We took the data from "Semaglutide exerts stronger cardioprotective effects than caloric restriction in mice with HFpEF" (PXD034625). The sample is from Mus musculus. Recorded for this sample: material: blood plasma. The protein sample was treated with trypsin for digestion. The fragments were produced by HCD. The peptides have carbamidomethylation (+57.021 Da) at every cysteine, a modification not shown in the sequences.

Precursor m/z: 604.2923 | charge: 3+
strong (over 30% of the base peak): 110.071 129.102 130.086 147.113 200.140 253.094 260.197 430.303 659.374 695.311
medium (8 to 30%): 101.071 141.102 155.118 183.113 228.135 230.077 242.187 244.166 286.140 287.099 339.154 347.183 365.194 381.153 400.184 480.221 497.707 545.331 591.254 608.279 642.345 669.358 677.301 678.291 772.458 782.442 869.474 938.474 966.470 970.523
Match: NIHDQSM[Oxidation]T[Dehydrated]NINDGLLK
Match confidence: 50%
Could also be: NIHDQS[Dehydrated]M[Oxidation]TNINDGLLK [40%]
These differ only in where the modification sits.
Precursor neutral mass: 1809.855 Da
Assigned peaks under the best match: y1 (147.113) | y2 (260.197) | y4 (430.303) | y5 (545.331) | y6 (659.374) | y7 (772.458) | b2 (228.135) | b3 (365.194) | b4 (480.221) | b5 (608.279) | b6 (695.311) | y1-H2O (129.102) | y1-NH3 (130.086) | y2-H2O (242.187) | y6-NH3 (642.345) | y8-NH3 (869.474) | b3-H2O (347.183) | b5-NH3 (591.254) | b6-H2O (677.301) | b6-NH3 (678.291) | b6-H2O 2+ (339.154) | a2 (200.140) | int ND (230.077) | int HD (253.094) | int DGL (286.140) | int NDG (287.099) | int HDQ (381.153) | int INDG (400.184) | immonium Q (101.071) | immonium H (110.071)